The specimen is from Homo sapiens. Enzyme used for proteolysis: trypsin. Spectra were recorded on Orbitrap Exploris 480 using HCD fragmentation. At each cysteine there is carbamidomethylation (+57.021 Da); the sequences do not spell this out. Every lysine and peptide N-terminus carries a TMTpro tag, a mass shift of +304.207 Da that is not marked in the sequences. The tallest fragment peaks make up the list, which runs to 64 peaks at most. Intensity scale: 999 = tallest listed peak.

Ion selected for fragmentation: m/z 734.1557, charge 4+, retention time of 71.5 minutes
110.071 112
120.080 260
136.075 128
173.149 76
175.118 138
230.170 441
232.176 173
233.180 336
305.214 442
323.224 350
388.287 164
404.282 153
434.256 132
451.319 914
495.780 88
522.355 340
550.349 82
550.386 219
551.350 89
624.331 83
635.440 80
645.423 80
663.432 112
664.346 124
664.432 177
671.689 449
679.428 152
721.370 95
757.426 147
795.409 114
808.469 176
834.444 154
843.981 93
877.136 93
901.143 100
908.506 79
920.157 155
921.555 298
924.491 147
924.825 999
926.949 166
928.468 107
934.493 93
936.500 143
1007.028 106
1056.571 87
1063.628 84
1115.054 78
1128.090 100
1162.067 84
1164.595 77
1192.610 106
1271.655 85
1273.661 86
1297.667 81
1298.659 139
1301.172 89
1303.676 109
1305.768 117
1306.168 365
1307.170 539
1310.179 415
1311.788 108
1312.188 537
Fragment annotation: 451.319 is y1, 550.386 is y2, 679.428 is y3, 808.469 is y4, 921.555 is y5, 843.981 is y9^2, 908.506 is y10^2, 757.426 is y14^3, 434.256 is b1, 664.346 is b3, 721.370 is b4, 834.444 is b5, 495.780 is b6^2, 624.331 is b8^2, 1007.028 is b12^2, 671.689 is b12^3, 1128.090 is b14^2, 1192.610 is b15^2, 795.409 is b15^3, 305.214 is tag ion
First choice: ETEGLRQEMSKDLEEVK
Match confidence: 0.99
Modifications: only the fixed ones; Formula: C107[13C]21H216N26[15N]6O42S; Theoretical neutral mass: 2932.5997 Da; Precursor error: -2.1 ppm; Neutral mass: 2932.594 Da; Stretches of unproven order: T2-E3, M9-D12